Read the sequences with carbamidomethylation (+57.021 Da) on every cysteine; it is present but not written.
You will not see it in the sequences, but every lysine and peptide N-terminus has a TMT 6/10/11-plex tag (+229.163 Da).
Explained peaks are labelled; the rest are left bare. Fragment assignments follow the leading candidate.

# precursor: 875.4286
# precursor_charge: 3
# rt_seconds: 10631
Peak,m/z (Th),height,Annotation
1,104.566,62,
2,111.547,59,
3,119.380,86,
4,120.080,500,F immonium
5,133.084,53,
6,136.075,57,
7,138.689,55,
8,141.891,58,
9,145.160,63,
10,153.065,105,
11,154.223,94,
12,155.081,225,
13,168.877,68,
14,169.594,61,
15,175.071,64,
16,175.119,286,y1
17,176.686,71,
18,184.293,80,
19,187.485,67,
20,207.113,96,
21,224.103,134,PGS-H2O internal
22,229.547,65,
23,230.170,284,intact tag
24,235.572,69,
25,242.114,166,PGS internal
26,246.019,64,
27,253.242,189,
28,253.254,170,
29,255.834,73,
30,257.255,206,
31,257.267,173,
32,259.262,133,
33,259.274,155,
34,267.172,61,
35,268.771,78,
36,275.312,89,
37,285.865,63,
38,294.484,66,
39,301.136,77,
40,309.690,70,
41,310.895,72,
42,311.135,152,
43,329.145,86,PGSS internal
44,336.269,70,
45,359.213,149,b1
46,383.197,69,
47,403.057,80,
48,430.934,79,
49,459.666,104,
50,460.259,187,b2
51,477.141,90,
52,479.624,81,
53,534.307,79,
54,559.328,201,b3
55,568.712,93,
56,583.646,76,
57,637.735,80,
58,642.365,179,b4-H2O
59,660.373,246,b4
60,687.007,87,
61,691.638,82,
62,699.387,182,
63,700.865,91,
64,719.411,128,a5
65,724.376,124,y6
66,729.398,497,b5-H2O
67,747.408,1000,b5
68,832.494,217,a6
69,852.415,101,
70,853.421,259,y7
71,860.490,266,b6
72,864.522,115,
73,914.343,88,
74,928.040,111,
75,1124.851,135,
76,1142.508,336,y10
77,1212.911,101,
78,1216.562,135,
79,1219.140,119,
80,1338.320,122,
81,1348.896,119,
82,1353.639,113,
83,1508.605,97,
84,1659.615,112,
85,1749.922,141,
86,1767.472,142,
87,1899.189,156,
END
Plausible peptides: {"ETVTSIPGSSFFSSDESFAMIR": 0.90}
PTMs: only the fixed ones | Chemical formula: C113[13C]4H179N26[15N]O39S | Precursor mass error: -1.5 ppm | Explained intensity: 44% | Source protein: Succinyl-CoA:3-ketoacid-coenzyme A transferase (MGAL_10B079611, A0A8B6FUS2) | Neutral mass: 2623.264 Da

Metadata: Organism: Mytilus galloprovincialis. Sample conditions: material: oocytes; multiplexed conditions: seawater control, DMSO 1.5 M, ethylene glycol 1.5 M, each cryoprotectant with flash freezing or monitored slow freezing; fraction: 5. Protein digestion was performed with trypsin. Instrument of acquisition: LTQ Orbitrap Elite.